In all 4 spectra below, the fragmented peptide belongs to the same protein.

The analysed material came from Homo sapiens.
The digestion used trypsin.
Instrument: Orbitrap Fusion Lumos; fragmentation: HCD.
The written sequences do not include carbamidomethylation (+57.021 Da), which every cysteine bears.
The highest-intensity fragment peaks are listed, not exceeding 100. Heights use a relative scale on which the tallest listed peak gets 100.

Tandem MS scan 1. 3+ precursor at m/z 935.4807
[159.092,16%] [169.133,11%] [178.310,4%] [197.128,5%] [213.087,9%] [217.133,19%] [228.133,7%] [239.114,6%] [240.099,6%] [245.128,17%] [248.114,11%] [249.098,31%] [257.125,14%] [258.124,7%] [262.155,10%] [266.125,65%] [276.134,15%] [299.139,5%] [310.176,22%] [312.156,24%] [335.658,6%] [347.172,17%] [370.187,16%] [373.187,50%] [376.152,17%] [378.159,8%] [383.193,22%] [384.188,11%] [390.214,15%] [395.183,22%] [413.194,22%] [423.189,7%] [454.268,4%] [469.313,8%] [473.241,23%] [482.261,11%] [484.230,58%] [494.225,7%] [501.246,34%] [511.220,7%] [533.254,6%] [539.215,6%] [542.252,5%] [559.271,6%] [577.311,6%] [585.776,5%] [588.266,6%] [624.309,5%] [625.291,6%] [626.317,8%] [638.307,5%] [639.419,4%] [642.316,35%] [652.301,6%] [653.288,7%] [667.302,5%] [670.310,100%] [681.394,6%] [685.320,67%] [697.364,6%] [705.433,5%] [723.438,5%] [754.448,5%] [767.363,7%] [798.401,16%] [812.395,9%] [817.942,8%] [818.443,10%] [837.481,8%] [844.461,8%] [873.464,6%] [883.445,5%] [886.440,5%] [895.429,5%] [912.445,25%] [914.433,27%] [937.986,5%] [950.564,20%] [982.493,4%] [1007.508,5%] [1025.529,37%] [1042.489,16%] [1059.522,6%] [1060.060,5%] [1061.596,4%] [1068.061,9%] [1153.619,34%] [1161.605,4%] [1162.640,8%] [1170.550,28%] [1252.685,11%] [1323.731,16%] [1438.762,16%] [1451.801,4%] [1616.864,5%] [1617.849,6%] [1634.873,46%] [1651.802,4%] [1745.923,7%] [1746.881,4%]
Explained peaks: y2 +YK = 310.18; y3 +Y = 473.24; y4 +D = 588.27; y5 +P = 685.32; y6 +L = 798.40; y7 +N = 912.45; y8 +L = 1025.53; y9 +K = 1153.62; y9^2+ = 577.31; y10 +V = 1252.69; y11 +A = 1323.73; y12 +D = 1438.76; y14 +PV = 1634.87; y14^2+ = 817.94; y18^2+ = 1068.06; b2 +HQ = 266.13; b3 +F = 413.19; b4 +A = 484.23; b5 +W = 670.31; b5^2+ = 335.66; b6 +P = 767.36; b6^2+ = 384.19; b7 +F = 914.43; b8 +Q = 1042.49; b9 +Q = 1170.55; b9^2+ = 585.78; b14 = 1651.80; y5-H2O = 667.30; y14-H2O = 1616.86; y14-NH3 = 1617.85; y15-NH3 = 1745.92; y15-NH3^2+ = 873.46; b2-H2O = 248.11; b2-NH3 = 249.10; b3-H2O = 395.18; b5-H2O = 652.30; b5-NH3 = 653.29; b16-H2O^2+ = 937.99; a5 = 642.32; a7 = 886.44; internal PV-CO = 169.13; internal PV = 197.13; internal PD = 213.09; internal PF-CO = 217.13; internal LN = 228.13; internal PF = 245.13; internal QQ = 257.13; internal AW = 258.12; internal QF = 276.13; internal PVD = 312.16; internal QFA = 347.17; internal PFQ = 373.19; internal PDY = 376.15; internal PVDA = 383.19; internal KLNL = 469.31; internal PVDAV = 482.26; internal PFQQ = 501.25; internal QFAW = 533.25; internal PDYY = 539.22; internal PFQQPV = 697.36; imm(W) = 159.09; y14^2+ 13C = 818.44
Call: HQFAWPFQQPVDAVKLNLPDYYK
Certainty: 99%
Runners-up: n/a

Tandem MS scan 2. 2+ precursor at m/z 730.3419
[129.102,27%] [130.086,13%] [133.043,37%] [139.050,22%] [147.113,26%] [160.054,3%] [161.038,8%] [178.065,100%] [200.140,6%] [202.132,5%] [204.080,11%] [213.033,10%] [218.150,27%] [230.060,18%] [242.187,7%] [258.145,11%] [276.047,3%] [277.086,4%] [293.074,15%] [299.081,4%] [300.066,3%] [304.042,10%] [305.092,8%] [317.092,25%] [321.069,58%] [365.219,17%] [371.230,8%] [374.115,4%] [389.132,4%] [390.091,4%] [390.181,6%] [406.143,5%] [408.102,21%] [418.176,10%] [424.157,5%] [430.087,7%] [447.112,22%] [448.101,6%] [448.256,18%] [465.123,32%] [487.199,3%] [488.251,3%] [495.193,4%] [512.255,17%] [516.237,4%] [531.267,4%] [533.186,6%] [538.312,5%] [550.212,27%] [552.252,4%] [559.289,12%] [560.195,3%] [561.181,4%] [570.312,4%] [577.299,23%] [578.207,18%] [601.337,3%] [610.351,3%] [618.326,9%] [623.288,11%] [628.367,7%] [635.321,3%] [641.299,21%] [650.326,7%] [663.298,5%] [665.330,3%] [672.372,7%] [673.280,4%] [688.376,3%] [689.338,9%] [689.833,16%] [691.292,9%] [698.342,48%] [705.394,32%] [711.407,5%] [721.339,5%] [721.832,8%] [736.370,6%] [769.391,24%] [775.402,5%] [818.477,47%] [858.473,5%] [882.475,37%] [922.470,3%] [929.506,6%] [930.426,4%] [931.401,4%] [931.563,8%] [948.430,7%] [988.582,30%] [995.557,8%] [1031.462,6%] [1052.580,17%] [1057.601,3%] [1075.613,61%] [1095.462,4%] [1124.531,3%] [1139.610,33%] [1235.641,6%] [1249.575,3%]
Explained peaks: y1 +K = 147.11; y2 +A = 218.15; y3 +F = 365.22; y4 +M[+15.9949] = 512.26; y5 +E = 641.30; y6 +K = 769.39; y7 +L = 882.48; y8 +I = 995.56; y9 +G = 1052.58; y10 +S = 1139.61; y10^2+ = 570.31; y11^2+ +C = 650.33; b2 +CC = 321.07; b3 +S = 408.10; b4 +G = 465.12; b5 +I = 578.21; b6 +L = 691.29; b8 +KE = 948.43; b9 +M[+15.9949] = 1095.46; y1-H2O = 129.10; y1-NH3 = 130.09; y2-H2O = 200.14; y4-CH4SO = 448.26; y5-CH4SO = 577.30; y5-H2O = 623.29; y6-CH4SO = 705.39; y7-CH4SO = 818.48; y8-CH4SO = 931.56; y9-CH4SO = 988.58; y10-CH4SO = 1075.61; y10-CH4SO^2+ = 538.31; y11-CH4SO = 1235.64; y11-CH4SO^2+ = 618.33; b3-H2O = 390.09; b4-H2O = 447.11; b5-H2O = 560.20; b6-H2O = 673.28; b8-H2O = 930.43; b8-NH3 = 931.40; b9-CH4SO = 1031.46; b11-CH4SO = 1249.58; a1 = 133.04; a2 = 293.07; a5 = 550.21; a6 = 663.30; precursor-CH4SO^2+ = 698.34; precursor-H2O^2+ = 721.34; precursor-NH3^2+ = 721.83; internal SGI = 258.15; internal CSG = 305.09; internal LKE = 371.23; internal EM[+15.9949]F-H2O = 406.14; internal CSGI = 418.18; internal EM[+15.9949]F = 424.16; internal EM[+15.9949]FA = 495.19; internal KEM[+15.9949]F = 552.25
Call: CCSGILKEM[+15.9949]FAK
Certainty: 99%
Runners-up: n/a

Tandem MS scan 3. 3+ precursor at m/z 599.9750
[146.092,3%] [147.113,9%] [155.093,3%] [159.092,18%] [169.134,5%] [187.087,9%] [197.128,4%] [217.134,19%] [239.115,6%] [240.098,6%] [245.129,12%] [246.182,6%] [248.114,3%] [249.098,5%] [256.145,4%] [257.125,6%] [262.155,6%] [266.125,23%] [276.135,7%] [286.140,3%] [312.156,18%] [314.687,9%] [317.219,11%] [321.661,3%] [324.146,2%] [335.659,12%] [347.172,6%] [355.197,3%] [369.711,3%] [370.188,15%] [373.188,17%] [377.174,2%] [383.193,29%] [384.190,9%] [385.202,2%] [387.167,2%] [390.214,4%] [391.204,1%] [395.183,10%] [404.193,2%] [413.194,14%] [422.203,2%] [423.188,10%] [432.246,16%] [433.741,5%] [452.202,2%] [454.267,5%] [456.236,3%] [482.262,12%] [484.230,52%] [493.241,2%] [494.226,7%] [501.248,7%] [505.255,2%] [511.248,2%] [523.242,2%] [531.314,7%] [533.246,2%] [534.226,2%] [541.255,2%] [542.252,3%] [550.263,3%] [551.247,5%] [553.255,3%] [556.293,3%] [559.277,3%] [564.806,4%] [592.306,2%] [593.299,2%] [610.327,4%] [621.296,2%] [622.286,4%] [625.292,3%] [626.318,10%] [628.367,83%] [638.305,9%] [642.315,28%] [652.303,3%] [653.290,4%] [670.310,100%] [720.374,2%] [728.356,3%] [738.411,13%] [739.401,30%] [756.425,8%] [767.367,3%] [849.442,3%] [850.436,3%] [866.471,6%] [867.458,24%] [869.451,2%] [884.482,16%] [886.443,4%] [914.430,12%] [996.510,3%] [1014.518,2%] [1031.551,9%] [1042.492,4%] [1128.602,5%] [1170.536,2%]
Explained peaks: y1 +K = 147.11; y2 +V = 246.18; y3 +A = 317.22; y4 +D = 432.25; y5 +V = 531.31; y6 +P = 628.37; y6^2+ = 314.69; y7 +Q = 756.43; y8 +Q = 884.48; y9 +F = 1031.55; y10 +P = 1128.60; y10^2+ = 564.81; b2 +HQ = 266.13; b3 +F = 413.19; b4 +A = 484.23; b5 +W = 670.31; b5^2+ = 335.66; b6 +P = 767.37; b6^2+ = 384.19; b7 +F = 914.43; b8 +Q = 1042.49; y7-H2O = 738.41; y7-NH3 = 739.40; y7-H2O^2+ = 369.71; y8-H2O = 866.47; y8-NH3 = 867.46; y8-H2O^2+ = 433.74; y9-NH3 = 1014.52; y10-NH3^2+ = 556.29; b2-H2O = 248.11; b2-NH3 = 249.10; b3-H2O = 395.18; b5-H2O = 652.30; b5-NH3 = 653.29; a3 = 385.20; a4 = 456.24; a5 = 642.32; a7 = 886.44; internal PV-CO = 169.13; internal PV = 197.13; internal PF-CO = 217.13; internal PF = 245.13; internal QQ = 257.13; internal QF = 276.14; internal VDA = 286.14; internal PVD = 312.16; internal QFA = 347.17; internal PFQ = 373.19; internal PVDA = 383.19; internal FQQ = 404.19; internal PVDAV = 482.26; internal PFQQ = 501.25; imm(W) = 159.09
Call: HQFAWPFQQPVDAVK
Certainty: 99%
Runners-up: n/a

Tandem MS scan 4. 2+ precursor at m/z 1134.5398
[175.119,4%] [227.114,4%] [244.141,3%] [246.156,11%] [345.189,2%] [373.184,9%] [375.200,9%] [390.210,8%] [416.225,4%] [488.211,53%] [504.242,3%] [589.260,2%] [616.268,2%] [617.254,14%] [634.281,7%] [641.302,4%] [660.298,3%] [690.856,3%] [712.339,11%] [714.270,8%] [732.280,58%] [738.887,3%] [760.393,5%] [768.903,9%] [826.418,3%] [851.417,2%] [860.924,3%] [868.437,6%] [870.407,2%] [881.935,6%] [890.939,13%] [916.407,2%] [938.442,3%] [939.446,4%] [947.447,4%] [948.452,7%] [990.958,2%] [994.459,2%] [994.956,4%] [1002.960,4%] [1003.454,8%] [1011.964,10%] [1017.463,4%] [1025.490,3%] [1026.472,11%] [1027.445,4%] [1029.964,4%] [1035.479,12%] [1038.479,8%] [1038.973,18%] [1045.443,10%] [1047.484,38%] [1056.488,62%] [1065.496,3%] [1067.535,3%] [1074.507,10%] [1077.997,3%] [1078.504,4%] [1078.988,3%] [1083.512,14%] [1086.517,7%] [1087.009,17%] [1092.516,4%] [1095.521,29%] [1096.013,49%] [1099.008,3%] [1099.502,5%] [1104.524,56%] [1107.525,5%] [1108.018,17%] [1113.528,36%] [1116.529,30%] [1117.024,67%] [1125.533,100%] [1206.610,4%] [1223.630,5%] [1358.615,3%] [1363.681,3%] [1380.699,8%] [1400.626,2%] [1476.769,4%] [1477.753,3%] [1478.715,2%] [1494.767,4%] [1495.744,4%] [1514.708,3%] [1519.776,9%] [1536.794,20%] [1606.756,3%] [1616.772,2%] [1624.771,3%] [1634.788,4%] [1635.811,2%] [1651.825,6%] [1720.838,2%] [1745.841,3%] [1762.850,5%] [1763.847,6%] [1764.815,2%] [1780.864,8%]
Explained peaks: y1 +R = 175.12; y2 +A = 246.16; y3 +E = 375.20; y4 +E = 504.24; y5 +H = 641.30; y6 +A = 712.34; y7 +R = 868.44; y10 +QAR = 1223.63; y13 +ALE = 1536.79; y13^2+ = 768.90; y14 +D = 1651.83; y14^2+ = 826.42; y15 +E = 1780.86; y15^2+ = 890.94; y16^2+ +D = 948.45; b2 +SR = 244.14; b3 +E = 373.18; b4 +D = 488.21; b5 +E = 617.25; b6 +D = 732.28; b8 +AL = 916.41; b9 +E = 1045.44; b16^2+ = 947.45; b17^2+ +E = 1011.96; b18^2+ +A = 1047.48; y7-NH3 = 851.42; y10-NH3 = 1206.61; y13-NH3 = 1519.78; y13-NH3^2+ = 760.39; y14-NH3 = 1634.79; y15-H2O = 1762.85; y15-NH3 = 1763.85; y15-H2O^2+ = 881.94; y16-H2O^2+ = 939.45; b2-NH3 = 227.11; b6-H2O = 714.27; b16-H2O^2+ = 938.44; b17-H2O^2+ = 1002.96; b17-NH3^2+ = 1003.45; b18-H2O^2+ = 1038.48; b18-NH3^2+ = 1038.97; a3 = 345.19; a5 = 589.26; precursor-H2O^2+ = 1125.53
Call: SREDEDALEQARRAHEEAR
Certainty: 99%
Runners-up: n/a

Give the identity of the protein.
Bromodomain-containing protein 4 (BRD4, O60885).

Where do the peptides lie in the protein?
HQFAWPFQQPVDAVK (77-91), HQFAWPFQQPVDAVKLNLPDYYK (77-99), CCSGILKEMFAK (356-367), SREDEDALEQARRAHEEAR (1262-1280).

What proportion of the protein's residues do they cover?
Sequence coverage is 4% (54 of 1362 residues).